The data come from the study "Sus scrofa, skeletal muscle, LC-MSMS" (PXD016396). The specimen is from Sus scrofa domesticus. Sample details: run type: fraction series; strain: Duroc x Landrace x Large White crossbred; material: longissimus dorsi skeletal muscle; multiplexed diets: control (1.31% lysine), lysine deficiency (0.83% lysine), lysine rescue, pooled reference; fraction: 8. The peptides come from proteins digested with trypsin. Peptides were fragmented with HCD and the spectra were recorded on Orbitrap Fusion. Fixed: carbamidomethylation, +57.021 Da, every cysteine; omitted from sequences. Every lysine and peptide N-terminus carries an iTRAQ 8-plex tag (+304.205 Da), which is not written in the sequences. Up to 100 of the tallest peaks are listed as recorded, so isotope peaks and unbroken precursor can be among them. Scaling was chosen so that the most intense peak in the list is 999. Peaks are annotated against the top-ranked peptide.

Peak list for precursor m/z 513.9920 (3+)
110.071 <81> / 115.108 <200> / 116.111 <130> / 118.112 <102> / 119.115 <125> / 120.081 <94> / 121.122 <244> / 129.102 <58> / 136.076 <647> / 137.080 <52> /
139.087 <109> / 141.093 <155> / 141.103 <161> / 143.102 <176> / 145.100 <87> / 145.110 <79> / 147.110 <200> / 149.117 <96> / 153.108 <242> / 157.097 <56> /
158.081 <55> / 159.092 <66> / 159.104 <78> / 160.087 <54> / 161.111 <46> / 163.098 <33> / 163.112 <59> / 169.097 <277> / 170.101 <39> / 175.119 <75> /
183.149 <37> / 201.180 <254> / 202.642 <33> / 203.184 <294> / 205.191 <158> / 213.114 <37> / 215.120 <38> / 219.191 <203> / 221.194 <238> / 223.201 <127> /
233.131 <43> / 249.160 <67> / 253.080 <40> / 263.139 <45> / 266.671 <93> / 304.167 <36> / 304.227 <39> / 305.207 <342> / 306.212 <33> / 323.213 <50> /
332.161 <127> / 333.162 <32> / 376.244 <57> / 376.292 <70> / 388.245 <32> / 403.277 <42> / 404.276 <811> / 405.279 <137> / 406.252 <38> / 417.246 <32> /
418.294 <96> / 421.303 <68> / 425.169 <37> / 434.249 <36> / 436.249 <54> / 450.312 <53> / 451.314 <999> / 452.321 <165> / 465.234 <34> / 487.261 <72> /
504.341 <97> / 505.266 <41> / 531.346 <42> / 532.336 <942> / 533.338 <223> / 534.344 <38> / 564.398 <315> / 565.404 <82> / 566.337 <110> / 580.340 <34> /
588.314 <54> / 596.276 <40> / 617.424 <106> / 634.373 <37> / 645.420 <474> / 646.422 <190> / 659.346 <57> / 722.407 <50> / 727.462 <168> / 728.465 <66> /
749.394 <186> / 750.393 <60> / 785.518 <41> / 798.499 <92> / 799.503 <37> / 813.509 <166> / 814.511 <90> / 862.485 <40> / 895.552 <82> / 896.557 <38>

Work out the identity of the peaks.
451.314: y1
564.398: y2
727.462: y3
798.499: y4
895.552: y5
404.276: b1
532.336: b2
645.420: b3
813.509: b5
504.341: a2
617.424: a3
785.518: a5
141.103: internal PA-CO
169.097: internal PA
332.161: internal PAY
136.076: Y immonium
115.108: reporter ion
116.111: reporter ion
118.112: reporter ion
119.115: reporter ion
121.122: reporter ion
137.080: Y immonium 13C
170.101: internal PA 13C
333.162: internal PAY 13C
405.279: b1 13C
452.321: y1 13C
533.338: b2 13C
534.344: b2 13C2
565.404: y2 13C
646.422: b3 13C
728.465: y3 13C
799.503: y4 13C
814.511: b5 13C
896.557: y5 13C

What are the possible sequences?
{"VQLPAYLK": "99%"}

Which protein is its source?
CDGSH iron-sulfur domain-containing protein 2 (CISD2, F1S108), residues 12 to 19.

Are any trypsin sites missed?
Zero.